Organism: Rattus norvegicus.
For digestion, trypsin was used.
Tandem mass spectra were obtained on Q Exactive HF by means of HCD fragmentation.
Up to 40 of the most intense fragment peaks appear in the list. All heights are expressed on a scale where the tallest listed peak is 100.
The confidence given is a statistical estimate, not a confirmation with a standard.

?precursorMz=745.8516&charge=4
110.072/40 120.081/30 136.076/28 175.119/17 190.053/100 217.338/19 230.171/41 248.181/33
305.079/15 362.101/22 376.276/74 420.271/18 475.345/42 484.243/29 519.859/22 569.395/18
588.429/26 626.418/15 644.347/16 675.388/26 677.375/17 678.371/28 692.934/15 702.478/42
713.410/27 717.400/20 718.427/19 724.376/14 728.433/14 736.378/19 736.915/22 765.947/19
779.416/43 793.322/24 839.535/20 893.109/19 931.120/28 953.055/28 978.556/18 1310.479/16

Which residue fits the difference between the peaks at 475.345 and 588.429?
They sit 113.084 apart, and that matches leucine or isoleucine (L/I) (residue mass 113.084).

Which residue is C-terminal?
K = lysine.

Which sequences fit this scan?
[Acetyl]-M[Oxidation]DGYQRPC[Carbamidomethyl]DEIGFNAEEAHNIVK[TMT6plex]
Assignment confidence: very high, 99%

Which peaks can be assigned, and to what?
376.276: y1; 475.345: y2; 588.429: y3; 702.478: y4; 839.535: y5; 420.271: y5^2; 677.375: y10^2; 779.416: y12^2; 931.120: y22^3; 190.053: b1; 305.079: b2; 362.101: b3; 1310.479: b10; 110.072: immonium H; 120.081: immonium F; 136.076: immonium Y; 230.171: whole tag

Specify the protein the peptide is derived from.
Dynein light chain Tctex-type 3 (Dynlt3, Q5XI90), residues 1 to 23 (not unique: other genes encoding it, 1).

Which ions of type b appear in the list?
b1, b2, b3 and b10.

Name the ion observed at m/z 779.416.
Peak at m/z 779.416, assigned y12^2: the last 12 residues (GFNAEEAHNIVK), charge 2+.